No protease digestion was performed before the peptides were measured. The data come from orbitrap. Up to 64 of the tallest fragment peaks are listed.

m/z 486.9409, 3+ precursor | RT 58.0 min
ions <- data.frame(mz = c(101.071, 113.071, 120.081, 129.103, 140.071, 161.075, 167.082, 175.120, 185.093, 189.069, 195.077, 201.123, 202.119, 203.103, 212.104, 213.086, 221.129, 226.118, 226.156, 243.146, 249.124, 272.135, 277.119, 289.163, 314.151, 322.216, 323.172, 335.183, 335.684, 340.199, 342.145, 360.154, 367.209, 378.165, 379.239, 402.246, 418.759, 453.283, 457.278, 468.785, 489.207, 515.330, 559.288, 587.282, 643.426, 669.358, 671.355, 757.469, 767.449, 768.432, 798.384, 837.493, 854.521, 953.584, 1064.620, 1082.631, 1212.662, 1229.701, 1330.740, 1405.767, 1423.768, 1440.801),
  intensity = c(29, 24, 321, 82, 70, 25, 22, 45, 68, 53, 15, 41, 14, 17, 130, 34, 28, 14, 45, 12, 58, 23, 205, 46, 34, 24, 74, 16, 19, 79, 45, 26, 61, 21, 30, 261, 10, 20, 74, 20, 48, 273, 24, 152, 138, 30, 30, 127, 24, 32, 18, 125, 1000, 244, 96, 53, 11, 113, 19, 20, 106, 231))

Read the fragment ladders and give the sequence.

Precursor record: m/z 486.9409 | charge 3+ | neutral mass 1457.801 Da.

From the C-terminus, the y series, with water plus one proton (19.018) as its origin:
y1 175.120: +156.102 = R
y2 289.163: +114.043 = N
y3 402.246: +113.083 = L/I
y4 515.330: +113.084 = L/I
y5 643.426: +128.096 = K
y6 757.469: +114.043 = N
y7 854.521: +97.052 = P
y8 953.584: +99.063 = V
y9 1082.631: +129.047 = E
y10 1229.701: +147.070 = F
y11 1330.740: +101.039 = T
Between the last y ion and the whole peptide (MH+): 128.07 = Q

The spectrum is assigned to QTFEVPNKIINR, calculated mass 1457.799 Da. Telling L from I takes more than these masses.

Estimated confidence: very strong, 99%
Fragment ions: 175.12 (y1), 289.16 (y2), 402.25 (y3), 515.33 (y4), 643.43 (y5), 322.22 (y5^2), 757.47 (y6), 379.24 (y6^2), 854.52 (y7), 953.58 (y8), 1082.63 (y9), 1229.70 (y10), 1330.74 (y11), 272.14 (y2-17), 837.49 (y7-17), 468.79 (y8-17^2), 1064.62 (y9-18), 212.10 (b2-18), 213.09 (b2-17), 360.15 (b3-17), 587.28 (b5-18), 798.38 (b7-18), 101.07 (a1), 202.12 (a2), 221.13 (internal TF-28), 243.15 (internal NK), 249.12 (internal TF), 277.12 (internal FE), 340.20 (internal PNK), 378.17 (internal TFE), 453.28 (internal PNKI), 120.08 (Imm-F)